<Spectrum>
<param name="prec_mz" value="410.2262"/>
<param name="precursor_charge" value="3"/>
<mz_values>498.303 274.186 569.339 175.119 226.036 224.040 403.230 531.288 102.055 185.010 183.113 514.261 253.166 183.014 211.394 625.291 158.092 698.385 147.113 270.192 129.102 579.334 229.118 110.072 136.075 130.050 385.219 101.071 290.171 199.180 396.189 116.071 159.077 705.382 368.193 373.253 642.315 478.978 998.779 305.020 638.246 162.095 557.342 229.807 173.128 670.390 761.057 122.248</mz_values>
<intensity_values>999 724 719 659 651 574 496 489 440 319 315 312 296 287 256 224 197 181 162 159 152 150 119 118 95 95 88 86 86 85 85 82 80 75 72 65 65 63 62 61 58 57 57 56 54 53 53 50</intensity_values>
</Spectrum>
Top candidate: LRIDAEQEVR (firm)
Mods: none | Chemical formula: C51H89N17O18 | Precursor mass error: -0.3 ppm | Taxon: Bacillus subtilis | Precursor neutral mass: 1227.657 Da | Residues the ladder does not order: L1-R2, I3-D4
Fragment ions: [(175.119, "y1"), (274.186, "y2"), (403.230, "y3"), (531.288, "y4"), (270.192, "b2"), (498.303, "b4"), (569.339, "b5"), (698.385, "b6"), (158.092, "y1-NH3"), (385.219, "y3-H2O"), (514.261, "y4-NH3"), (642.315, "y5-H2O"), (253.166, "b2-NH3"), (670.390, "a6"), (229.118, "ID internal"), (101.071, "Q immonium"), (102.055, "E immonium")]

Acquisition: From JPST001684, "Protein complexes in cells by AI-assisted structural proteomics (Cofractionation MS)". The biological source of the sample is Bacillus subtilis subsp. subtilis str. 168. B. subtilis 168 cells crosslinked in cell with DSSO or untreated, lysed, native size-exclusion co-fractionation, trypsin digestion, C18 cleanup; label-free LC-MS/MS on Q Exactive HF with Ultimate 3000, 90 min gradient; MaxQuant peak lists. Experimental condition: strain: 168. Cleaved with trypsin.